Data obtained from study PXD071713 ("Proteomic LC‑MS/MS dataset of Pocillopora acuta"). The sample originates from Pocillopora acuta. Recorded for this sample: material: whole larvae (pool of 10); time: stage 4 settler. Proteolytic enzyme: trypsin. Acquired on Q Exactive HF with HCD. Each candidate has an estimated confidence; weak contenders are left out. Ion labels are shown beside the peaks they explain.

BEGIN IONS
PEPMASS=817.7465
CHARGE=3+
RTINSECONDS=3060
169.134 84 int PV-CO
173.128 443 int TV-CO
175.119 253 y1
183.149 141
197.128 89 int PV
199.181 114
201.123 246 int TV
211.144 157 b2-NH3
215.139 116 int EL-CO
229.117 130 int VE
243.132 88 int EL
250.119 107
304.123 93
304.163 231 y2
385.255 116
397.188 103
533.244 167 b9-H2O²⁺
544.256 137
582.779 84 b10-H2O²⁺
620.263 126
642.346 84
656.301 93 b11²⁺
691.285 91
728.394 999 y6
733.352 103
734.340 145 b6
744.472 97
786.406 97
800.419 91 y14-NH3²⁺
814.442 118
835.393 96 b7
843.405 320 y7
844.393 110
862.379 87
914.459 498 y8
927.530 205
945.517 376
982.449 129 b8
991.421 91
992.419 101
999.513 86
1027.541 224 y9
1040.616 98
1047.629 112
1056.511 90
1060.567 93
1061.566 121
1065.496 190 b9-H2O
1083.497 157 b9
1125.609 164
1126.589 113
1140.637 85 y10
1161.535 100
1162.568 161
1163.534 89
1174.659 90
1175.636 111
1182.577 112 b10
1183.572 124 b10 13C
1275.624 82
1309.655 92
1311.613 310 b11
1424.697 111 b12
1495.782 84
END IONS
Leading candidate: KVDDFETFTVELLADPVIDER
Est. probability: 0.99
Other possibilities: none in contention
Formula: C110H171N25O38 | Calculated mass: 2450.2217 Da | Precursor error: -1.6 ppm | Intensity explained: 58% | Backbone bonds with an ion: 12 of 20 | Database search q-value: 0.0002 | Order not fixed by the main ion series: K1-E6, P16-D19
Further peaks fit a co-eluting peptide: YKELQDVIAILGLEELSDQDR/3 at m/z 816.42, with 620.263 y5, 733.352 y6, 1060.567 b9, 1161.535 y10